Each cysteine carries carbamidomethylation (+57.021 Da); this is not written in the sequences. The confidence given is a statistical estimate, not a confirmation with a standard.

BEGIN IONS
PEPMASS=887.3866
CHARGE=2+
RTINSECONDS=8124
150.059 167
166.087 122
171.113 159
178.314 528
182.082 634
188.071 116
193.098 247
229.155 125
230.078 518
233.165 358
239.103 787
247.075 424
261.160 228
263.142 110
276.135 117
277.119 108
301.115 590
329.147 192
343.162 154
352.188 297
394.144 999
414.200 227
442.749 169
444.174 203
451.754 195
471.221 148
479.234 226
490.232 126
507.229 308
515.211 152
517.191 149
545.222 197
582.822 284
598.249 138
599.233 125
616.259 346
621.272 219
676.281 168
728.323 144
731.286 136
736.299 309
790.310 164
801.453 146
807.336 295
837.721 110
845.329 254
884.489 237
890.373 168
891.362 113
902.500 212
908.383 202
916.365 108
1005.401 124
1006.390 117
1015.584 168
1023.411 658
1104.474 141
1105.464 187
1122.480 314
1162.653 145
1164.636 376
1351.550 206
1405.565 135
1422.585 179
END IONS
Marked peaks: 182.082 y1, 239.103 y2, 352.188 y3, 247.075 b2, 394.144 b3, 507.229 b4, 621.272 b5, 736.299 b6, 807.336 b7, 908.383 b8, 1023.411 b9, 1122.480 b10, 1351.550 b12, 1422.585 b13, 790.310 b7-17, 890.373 b8-18, 891.362 b8-17, 1005.401 b9-18, 1006.390 b9-17, 1104.474 b10-18, 1105.464 b10-17, 1405.565 b13-17, 479.234 a4, 171.113 int(LG), 230.078 int(ND), 233.165 int(FI-28), 261.160 int(FI), 301.115 int(NDA), 329.147 int(DVN), 343.162 int(IND), 414.200 int(INDA), 444.174 int(DVND), 490.232 int(DFIN)
Shortlist:
1. MDFINDATDVNDALGY, probability 99%
Mods: none
Theoretical neutral mass: 1772.7563 Da
Precursor mass error: +1.3 ppm
Share of listed intensity explained: 63%
Bonds covered: 13 of 15
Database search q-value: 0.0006
Measured neutral mass: 1772.759 Da
Termini: one end was not made by the enzyme

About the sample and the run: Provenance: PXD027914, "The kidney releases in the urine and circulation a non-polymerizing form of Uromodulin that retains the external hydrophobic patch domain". Taxonomy: Homo sapiens. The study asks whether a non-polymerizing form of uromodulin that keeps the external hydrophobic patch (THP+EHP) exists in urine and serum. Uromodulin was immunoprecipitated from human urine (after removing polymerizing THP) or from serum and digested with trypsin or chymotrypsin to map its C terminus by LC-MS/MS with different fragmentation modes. Recorded for this sample: method: Orbitrap Fusion Lumos, chymotrypsin digest, EThcD. Proteolysis was carried out with chymotrypsin. These are HCD spectra.